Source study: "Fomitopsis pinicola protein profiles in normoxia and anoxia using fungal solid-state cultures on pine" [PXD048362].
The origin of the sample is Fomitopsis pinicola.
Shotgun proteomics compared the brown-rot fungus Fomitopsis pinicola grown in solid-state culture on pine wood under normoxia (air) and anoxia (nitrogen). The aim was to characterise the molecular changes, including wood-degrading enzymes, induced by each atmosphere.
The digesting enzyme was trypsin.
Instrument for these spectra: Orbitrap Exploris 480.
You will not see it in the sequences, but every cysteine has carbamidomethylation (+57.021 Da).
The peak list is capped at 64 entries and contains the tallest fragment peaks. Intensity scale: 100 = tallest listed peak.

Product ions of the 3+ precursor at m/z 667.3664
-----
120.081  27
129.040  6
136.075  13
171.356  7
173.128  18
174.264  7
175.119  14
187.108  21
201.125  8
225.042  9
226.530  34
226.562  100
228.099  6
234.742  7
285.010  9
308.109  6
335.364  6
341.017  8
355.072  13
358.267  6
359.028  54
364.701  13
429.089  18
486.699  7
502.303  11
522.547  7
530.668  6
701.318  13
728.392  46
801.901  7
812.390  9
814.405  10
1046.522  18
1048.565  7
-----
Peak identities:
175.119 y1 +R
502.303 y4 +VVE
728.392 y6 +PE
364.701 y6++
201.125 b2 +SL
1046.522 b9
173.128 a2
120.081 immonium F
136.075 immonium Y
Possible sequences:
1) SLEVYHFLGLLPEVVER, 0.90
Modifications: none | Mass error: -0.2 ppm | Explained intensity: 30% | Measured neutral mass: 1999.077 Da